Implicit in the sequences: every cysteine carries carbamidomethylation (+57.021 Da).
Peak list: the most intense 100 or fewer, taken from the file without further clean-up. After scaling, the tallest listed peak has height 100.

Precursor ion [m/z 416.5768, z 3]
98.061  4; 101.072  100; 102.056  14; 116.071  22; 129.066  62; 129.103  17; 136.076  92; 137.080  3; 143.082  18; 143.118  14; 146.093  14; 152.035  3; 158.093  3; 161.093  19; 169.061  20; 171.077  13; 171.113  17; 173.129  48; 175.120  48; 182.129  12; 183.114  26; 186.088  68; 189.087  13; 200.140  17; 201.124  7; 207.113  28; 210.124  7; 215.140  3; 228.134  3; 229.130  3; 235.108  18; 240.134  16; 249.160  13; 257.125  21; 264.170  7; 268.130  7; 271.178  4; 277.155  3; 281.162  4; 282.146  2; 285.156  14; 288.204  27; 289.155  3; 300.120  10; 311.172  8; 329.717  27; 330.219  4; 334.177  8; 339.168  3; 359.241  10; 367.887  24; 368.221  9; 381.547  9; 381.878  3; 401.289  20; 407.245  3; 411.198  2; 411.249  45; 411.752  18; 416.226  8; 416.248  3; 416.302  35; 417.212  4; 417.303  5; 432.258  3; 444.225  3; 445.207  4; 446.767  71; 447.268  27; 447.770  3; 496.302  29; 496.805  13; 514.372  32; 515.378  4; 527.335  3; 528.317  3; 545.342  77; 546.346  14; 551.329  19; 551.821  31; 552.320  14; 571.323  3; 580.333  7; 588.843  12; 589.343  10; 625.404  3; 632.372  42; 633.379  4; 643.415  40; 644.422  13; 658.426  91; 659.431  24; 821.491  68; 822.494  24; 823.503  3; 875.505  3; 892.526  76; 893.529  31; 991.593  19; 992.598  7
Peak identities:
* 175.120 = y1
* 288.204 = y2
* 545.342 = y4
* 658.426 = y5
* 329.717 = y5++
* 821.491 = y6
* 411.249 = y6++
* 892.526 = y7
* 446.767 = y7++
* 991.593 = y8
* 496.302 = y8++
* 588.843 = y10++
* 129.066 = b2
* 257.125 = b3
* 158.093 = y1-NH3
* 271.178 = y2-NH3
* 200.140 = y3-NH3++
* 527.335 = y4-H2O
* 528.317 = y4-NH3
* 264.170 = y4-H2O++
* 875.505 = y7-NH3
* 551.329 = y9-H2O++
* 551.821 = y9-NH3++
* 580.333 = y10-NH3++
* 339.168 = b4-NH3
* 101.072 = a2
* 229.130 = a3
* 143.118 = VA-CO internal
* 171.113 = VA internal
* 186.088 = GQ internal
* 207.113 = AY-CO internal
* 228.134 = QV internal
* 235.108 = AY internal
* 249.160 = YL-CO internal
* 277.155 = YL internal
* 285.156 = GQV internal
* 334.177 = VAY internal
* 102.056 = imm. E
* 136.076 = imm. Y
* 137.080 = imm. Y isotope
* 330.219 = y5++ isotope
* 411.752 = y6++ isotope
* 447.268 = y7++ isotope
* 447.770 = y7++ 2nd isotope
* 496.805 = y8++ isotope
* 546.346 = y4 isotope
* 552.320 = y9-NH3++ isotope
* 589.343 = y10++ isotope
* 659.431 = y5 isotope
* 822.494 = y6 isotope
* 823.503 = y6 2nd isotope
* 893.529 = y7 isotope
* 992.598 = y8 isotope
Peptide: AGQVAYLEKLR
ID confidence: 99%
Chemical formula: C56H94N16O16
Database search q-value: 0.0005
Precursor neutral mass: 1246.709 Da
Order taken from the database: E8-K9

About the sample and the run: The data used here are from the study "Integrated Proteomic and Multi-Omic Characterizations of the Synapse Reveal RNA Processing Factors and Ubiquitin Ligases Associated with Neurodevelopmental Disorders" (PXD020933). Organisms in this study: Homo sapiens and Mus musculus. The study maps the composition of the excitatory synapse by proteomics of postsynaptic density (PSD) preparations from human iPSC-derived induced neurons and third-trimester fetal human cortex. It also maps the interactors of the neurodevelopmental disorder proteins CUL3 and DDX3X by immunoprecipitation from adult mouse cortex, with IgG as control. The sample: material: cortex; genotype: wild type; treatment: immunoprecipitation with anti-CUL3; time: adult; extract: immunoprecipitate. The peptides come from proteins digested with trypsin. Fragmentation: HCD; instrument: Q Exactive.